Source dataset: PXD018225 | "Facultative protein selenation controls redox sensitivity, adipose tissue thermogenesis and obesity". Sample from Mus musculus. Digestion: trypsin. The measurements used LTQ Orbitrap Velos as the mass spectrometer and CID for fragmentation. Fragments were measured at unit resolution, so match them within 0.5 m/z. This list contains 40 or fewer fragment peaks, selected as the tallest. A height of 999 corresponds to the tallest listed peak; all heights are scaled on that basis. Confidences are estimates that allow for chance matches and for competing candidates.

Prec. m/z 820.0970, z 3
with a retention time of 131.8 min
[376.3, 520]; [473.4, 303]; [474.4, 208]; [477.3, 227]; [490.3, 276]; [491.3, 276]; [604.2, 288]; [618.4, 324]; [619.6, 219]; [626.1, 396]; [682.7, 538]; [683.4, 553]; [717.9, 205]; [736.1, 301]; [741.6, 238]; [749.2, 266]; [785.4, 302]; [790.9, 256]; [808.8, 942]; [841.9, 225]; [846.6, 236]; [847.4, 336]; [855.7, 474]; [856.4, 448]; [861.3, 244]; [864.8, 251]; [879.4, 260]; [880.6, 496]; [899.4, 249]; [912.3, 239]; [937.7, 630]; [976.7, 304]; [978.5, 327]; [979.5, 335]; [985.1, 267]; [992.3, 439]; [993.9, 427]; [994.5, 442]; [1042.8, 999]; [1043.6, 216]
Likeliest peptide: (tmt)-NVYPFDWVIMNTMQNK(tmt)
Estimated confidence: probable, 90%
Modified residues: a TMT 6/10/11-plex tag on the N-terminus and a TMT 6/10/11-plex tag on K16; Calculated monoisotopic mass: 2457.2591 Da; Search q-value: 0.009; Source protein: Dedicator of cytokinesis protein 1 (Dock1, Q8BUR4); Location: 979-994; Organism: Mus musculus
Labelled peaks: {"y1": 376.3, "y2": 490.3, "y3": 618.4, "b8++": 626.1, "b9++": 682.7, "y4": 749.2, "b12-H2O++": 846.6, "b12++": 855.7, "b13-H2O++": 912.3, "b14++": 985.1}